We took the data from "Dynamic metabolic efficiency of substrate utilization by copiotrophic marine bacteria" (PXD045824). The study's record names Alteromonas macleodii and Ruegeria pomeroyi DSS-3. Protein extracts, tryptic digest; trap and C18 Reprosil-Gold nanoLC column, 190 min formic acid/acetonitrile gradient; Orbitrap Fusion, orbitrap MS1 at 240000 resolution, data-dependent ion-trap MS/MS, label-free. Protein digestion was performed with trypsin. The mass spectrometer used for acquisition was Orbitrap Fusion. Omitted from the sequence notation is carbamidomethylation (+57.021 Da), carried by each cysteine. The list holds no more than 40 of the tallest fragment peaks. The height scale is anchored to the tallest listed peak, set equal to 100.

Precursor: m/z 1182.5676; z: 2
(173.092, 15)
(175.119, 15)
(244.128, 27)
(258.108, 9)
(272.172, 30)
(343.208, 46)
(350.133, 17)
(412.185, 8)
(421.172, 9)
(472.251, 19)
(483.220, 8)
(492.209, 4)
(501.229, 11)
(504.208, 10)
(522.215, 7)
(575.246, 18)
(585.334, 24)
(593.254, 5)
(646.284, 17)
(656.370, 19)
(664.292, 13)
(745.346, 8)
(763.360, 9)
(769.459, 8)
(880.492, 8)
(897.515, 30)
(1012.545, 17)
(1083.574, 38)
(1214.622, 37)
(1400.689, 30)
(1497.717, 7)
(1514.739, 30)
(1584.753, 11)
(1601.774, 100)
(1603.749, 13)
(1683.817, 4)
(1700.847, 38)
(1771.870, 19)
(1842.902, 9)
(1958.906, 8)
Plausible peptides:
#1 TAAYDAAVSNWMADQLALEAPR - near certain
Mods: none; Precursor error: -0.4 ppm; Bonds covered: 19 of 21; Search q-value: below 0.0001; Protein's organism: Ruegeria pomeroyi
Assigned peaks: 175.119 [y1], 272.172 [y2], 343.208 [y3], 472.251 [y4], 585.334 [y5], 656.370 [y6], 769.459 [y7], 897.515 [y8], 1012.545 [y9], 1083.574 [y10], 1214.622 [y11], 1400.689 [y12], 1514.739 [y13], 1601.774 [y14], 1700.847 [y15], 1771.870 [y16], 1842.902 [y17], 173.092 [b2], 244.128 [b3], 522.215 [b5], 593.254 [b6], 664.292 [b7], 763.360 [b8], 880.492 [y8-NH3], 1497.717 [y13-NH3], 1584.753 [y14-NH3], 1683.817 [y15-NH3], 504.208 [b5-H2O], 575.246 [b6-H2O], 646.284 [b7-H2O], 745.346 [b8-H2O], 258.108 [internal DAA], 350.133 [internal AYD], 421.172 [internal AAYD]